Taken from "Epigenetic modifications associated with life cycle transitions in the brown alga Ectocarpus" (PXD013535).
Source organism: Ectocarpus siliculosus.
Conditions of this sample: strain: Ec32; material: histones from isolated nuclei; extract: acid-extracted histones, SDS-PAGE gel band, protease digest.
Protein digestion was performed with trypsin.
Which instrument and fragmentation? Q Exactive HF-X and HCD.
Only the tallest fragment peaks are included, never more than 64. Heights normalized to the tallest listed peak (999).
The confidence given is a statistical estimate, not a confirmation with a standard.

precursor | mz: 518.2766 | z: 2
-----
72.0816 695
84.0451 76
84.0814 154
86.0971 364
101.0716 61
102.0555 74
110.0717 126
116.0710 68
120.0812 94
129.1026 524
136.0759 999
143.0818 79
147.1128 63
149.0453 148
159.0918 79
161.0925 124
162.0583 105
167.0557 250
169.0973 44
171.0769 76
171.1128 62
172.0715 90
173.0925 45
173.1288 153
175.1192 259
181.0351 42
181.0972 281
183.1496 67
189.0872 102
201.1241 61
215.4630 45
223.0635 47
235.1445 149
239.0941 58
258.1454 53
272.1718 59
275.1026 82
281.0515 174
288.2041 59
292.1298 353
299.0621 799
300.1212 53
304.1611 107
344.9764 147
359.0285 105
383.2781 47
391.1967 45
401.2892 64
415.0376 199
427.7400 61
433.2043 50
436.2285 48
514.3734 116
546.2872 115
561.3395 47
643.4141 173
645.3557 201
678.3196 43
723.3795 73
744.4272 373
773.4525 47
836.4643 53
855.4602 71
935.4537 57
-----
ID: YQVVLEER (prob. 99%)
PTMs: none | Theoretical neutral mass: 1034.5397 Da | Precursor error: -1.0 ppm | Matched intensity: 42% | Cleavages seen: 6 of 7 | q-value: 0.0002 | From protein: Tyrosinase (Esi_0500_0007, D7G3A2) | Protein's organism: Ectocarpus siliculosus | Stretches of unproven order: Y1-Q2
Fragment matches: imm(V) (72.0816) | imm(E-18) (84.0451) | imm(L/I) (86.0971) | imm(Q) (101.0716) | imm(E) (102.0555) | imm(Y) (136.0759) | y1 (175.1192) | b2-17 (275.1026) | b2 (292.1298) | y2 (304.1611) | b3 (391.1967) | y7-18^2 (427.7400) | y3 (433.2043) | y4 (546.2872) | y5 (645.3557) | y6 (744.4272) | y7-17 (855.4602)